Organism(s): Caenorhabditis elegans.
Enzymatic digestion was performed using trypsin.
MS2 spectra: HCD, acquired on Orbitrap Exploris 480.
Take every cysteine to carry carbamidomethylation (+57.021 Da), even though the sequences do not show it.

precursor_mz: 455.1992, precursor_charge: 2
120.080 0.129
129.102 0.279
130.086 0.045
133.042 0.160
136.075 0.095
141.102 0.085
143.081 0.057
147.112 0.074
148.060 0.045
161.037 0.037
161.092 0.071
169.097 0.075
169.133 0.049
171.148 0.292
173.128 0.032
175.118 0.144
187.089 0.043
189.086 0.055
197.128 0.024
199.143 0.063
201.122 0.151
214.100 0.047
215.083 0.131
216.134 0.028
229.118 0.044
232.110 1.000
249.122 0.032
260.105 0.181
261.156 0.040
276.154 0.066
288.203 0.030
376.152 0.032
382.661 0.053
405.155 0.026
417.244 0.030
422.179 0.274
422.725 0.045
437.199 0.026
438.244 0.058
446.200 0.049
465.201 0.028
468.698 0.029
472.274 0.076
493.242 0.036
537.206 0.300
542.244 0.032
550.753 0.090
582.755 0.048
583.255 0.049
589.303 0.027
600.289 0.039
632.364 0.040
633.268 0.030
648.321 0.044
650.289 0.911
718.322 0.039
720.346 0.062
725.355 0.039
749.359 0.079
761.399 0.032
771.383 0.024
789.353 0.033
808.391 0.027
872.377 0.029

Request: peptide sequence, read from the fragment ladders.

The neutral mass of the precursor (m/z 455.1992, 2+) is 908.384 Da.

The y series goes from the C-terminus, and its starting value is water plus a proton (19.018):
y1 175.118: +156.100 = R
y3 422.179: +247.061 = possibly C(+57.02) + S (order not shown)
y4 537.206: +115.027 = D
y5 650.289: +113.083 = L/I
y6 749.359: +99.070 = V
Last y ion to MH+: 160.03 = C(+57.02)

From these steps alone: CVLD<gap 247.061>R. I and L are not distinguished.

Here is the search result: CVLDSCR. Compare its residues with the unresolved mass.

247.061 Da is SC[+57.0215], whose residues add up to 247.063.
The peptide's calculated mass is 908.384 Da.

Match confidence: firm, 99%
Peak labels: 133.042 is a1 | 175.118 is y1 | 201.122 is int(LD-CO) | 229.118 is int(LD) | 232.110 is a2 | 260.105 is b2 | 405.155 is y3-NH3 | 422.179 is y3 | 537.206 is y4 | 633.268 is y5-NH3 | 650.289 is y5 | 749.359 is y6